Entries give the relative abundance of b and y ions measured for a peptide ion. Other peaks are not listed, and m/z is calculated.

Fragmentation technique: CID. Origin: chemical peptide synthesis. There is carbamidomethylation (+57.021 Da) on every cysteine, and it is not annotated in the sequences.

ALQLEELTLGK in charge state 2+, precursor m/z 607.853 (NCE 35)
- [185.128,50] (b2)
- [204.134,130] (y2)
- [313.187,280] (b3)
- [317.218,210] (y3)
- [418.266,540] (y4)
- [426.271,170] (b4)
- [515.793,1000] (y9²⁺)
- [531.350,180] (y5)
- [555.314,190] (b5)
- [572.335,70] (y10²⁺)
- [660.393,340] (y6)
- [684.356,130] (b6)
- [789.435,680] (y7)
- [797.440,390] (b7)
- [898.488,220] (b8)
- [902.519,860] (y8)
- [1011.572,110] (b9)
- [1030.578,340] (y9)
- [1068.594,90] (b10)

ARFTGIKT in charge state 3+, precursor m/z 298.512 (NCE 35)
- [120.066,77] (y1)
- [181.126,51] (y3²⁺)
- [209.637,231] (y4²⁺)
- [228.146,103] (b2)
- [238.634,359] (b4²⁺)
- [248.160,154] (y2)
- [260.160,77] (y5²⁺)
- [267.145,179] (b5²⁺)
- [323.687,51] (b6²⁺)
- [333.695,77] (y6²⁺)
- [361.245,333] (y3)
- [375.214,77] (b3)
- [387.735,77] (b7²⁺)
- [411.745,51] (y7²⁺)
- [418.266,1000] (y4)
- [476.262,128] (b4)
- [533.283,51] (b5)

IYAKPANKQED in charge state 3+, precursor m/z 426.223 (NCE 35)
- [277.155,130] (b2)
- [348.192,20] (b3)
- [401.190,20] (y7²⁺)
- [465.238,40] (y8²⁺)
- [500.757,1000] (y9²⁺)
- [572.311,20] (b10²⁺)
- [573.340,30] (b5)
- [582.288,590] (y10²⁺)
- [801.374,110] (y7)

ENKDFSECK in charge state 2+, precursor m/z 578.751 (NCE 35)
- [244.093,183] (b2)
- [262.113,50] (y4²⁺)
- [307.143,483] (y2)
- [335.647,50] (y5²⁺)
- [372.188,167] (b3)
- [393.160,100] (y6²⁺)
- [425.682,67] (b7²⁺)
- [436.186,83] (y3)
- [457.208,217] (y7²⁺)
- [487.215,233] (b4)
- [505.698,450] (b8²⁺)
- [514.229,1000] (y8²⁺)
- [523.218,283] (y4)
- [634.283,100] (b5)
- [670.286,350] (y5)
- [721.315,83] (b6)
- [785.313,667] (y6)
- [850.358,250] (b7)
- [913.408,333] (y7)
- [1010.388,100] (b8)
- [1027.451,100] (y8)

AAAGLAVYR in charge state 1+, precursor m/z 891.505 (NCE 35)
- [271.140,70] (b4)
- [338.182,180] (y2)
- [384.224,670] (b5)
- [437.251,450] (y3)
- [455.261,1000] (b6)
- [508.288,160] (y4)
- [554.330,490] (b7)
- [621.372,150] (y5)
- [678.393,230] (y6)
- [717.393,120] (b8)
- [749.430,200] (y7)
- [820.468,80] (y8)

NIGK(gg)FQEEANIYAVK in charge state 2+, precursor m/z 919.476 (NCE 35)
- [317.218,70] (y3)
- [389.727,20] (y7²⁺)
- [480.282,230] (y4)
- [527.294,110] (b4)
- [593.366,80] (y5)
- [623.297,10] (b10²⁺)
- [656.333,20] (y11²⁺)
- [674.362,110] (b5)
- [679.839,20] (b11²⁺)
- [707.409,140] (y6)
- [761.370,30] (b12²⁺)
- [777.402,140] (y12²⁺)
- [778.446,210] (y7)
- [796.889,120] (b13²⁺)
- [802.421,100] (b6)
- [805.912,1000] (y13²⁺)
- [846.423,90] (b14²⁺)
- [862.454,240] (y14²⁺)
- [907.488,140] (y8)
- [931.463,40] (b7)
- [1036.531,270] (y9)
- [1060.506,70] (b8)
- [1131.543,90] (b9)
- [1164.589,250] (y10)
- [1245.586,50] (b10)
- [1311.658,560] (y11)
- [1358.670,150] (b11)
- [1521.733,90] (b12)
- [1553.796,10] (y12)
- [1592.770,50] (b13)
- [1610.817,50] (y13)
- [1691.839,40] (b14)